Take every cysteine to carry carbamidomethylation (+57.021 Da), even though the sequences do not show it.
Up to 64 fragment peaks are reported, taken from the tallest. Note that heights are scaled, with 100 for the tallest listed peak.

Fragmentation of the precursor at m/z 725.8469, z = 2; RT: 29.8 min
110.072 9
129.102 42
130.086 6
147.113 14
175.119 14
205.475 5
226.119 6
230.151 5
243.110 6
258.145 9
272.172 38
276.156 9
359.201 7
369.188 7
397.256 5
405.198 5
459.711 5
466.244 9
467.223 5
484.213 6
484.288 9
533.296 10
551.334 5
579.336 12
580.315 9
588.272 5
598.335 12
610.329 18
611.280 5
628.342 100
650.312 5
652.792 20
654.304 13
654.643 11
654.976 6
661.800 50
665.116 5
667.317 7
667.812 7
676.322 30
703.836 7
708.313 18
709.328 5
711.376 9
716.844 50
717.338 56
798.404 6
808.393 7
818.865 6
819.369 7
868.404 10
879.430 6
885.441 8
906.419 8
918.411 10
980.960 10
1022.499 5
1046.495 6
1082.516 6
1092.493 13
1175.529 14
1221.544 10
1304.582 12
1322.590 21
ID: KTEWSREEEEK (firm, 99%)
Modified residues: none; Error: +3.9 ppm; Cleavages seen: 7 of 10; Taxon: Homo sapiens; Observed mass: 1449.679 Da
Assigned peaks: 129.102 (y_1-H2O), 130.086 (y_1-NH3), 147.113 (y_1), 230.151 (b_2), 258.145 (y_2-H2O), 276.156 (y_2), 405.198 (y_3), 588.272 (b_9++), 611.280 (y_9++), 652.792 (b_10++), 661.800 (y_10++), 716.844 (parent-H2O++), 717.338 (parent-NH3++), 906.419 (y_7), 1046.495 (b_8), 1092.493 (y_8), 1175.529 (b_9), 1221.544 (y_9), 1304.582 (b_10), 1322.590 (y_10)

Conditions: Derived from Homo sapiens. The sample: material: anti-Flag immunoprecipitate from whole-cell lysate; extract: Flag affinity pull-down, SDS-PAGE gel bands. The proteins underwent trypsin digestion. Acquisition details: instrument Q Exactive HF, fragmentation HCD.